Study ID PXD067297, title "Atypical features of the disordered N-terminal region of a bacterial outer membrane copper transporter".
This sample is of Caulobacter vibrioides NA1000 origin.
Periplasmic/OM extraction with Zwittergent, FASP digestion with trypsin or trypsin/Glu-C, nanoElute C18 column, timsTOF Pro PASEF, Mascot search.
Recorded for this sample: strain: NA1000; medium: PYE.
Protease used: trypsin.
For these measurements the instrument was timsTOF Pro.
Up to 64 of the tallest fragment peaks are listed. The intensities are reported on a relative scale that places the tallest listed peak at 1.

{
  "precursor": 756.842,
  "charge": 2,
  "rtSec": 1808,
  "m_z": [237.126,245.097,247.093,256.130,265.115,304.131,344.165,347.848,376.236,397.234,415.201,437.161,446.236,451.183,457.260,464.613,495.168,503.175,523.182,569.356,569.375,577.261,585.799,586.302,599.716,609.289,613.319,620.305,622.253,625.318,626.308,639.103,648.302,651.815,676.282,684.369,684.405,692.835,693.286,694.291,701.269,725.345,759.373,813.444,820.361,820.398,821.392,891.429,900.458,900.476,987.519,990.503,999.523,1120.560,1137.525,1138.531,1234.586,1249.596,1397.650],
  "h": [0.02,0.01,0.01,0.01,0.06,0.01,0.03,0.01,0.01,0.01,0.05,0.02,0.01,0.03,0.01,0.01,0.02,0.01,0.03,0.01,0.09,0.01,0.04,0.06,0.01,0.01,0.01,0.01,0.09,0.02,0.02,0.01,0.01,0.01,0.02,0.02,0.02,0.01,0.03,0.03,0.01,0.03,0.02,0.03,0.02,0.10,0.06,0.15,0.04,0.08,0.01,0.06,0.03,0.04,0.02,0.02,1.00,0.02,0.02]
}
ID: DYPM[Oxidation]VAPNYAEAR (confident)
Mods: oxidation on M4 | Theoretical neutral mass: 1511.6715 Da | Explained intensity: 61% | Bonds covered: 8 of 12 | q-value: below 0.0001 | From protein: ROS/MUCR transcriptional regulator MucR2 (mucR2, A0A0H3C684) | Species: Caulobacter vibrioides
Fragment annotation: 245.097 (internal-PM[Oxidation]), 344.165 (internal-PM[Oxidation]V), 415.201 (internal-PM[Oxidation]VA), 446.236 (y4), 523.182 (b4), 609.289 (y5), 622.253 (b5), 693.286 (b6), 820.398 (y7), 891.429 (y8), 990.503 (y9), 1137.525 (y10), 1138.531 (y10 13C), 1234.586 (y11), 1397.650 (y12)
Probably co-isolated: TYEGYSEDPAIIR, 2+, precursor 757.36. Ions: 451.183 (b4), 569.375 (y5), 684.405 (y6), 813.444 (y7), 900.476 (y8), 1120.560 (y10), 1249.596 (y11)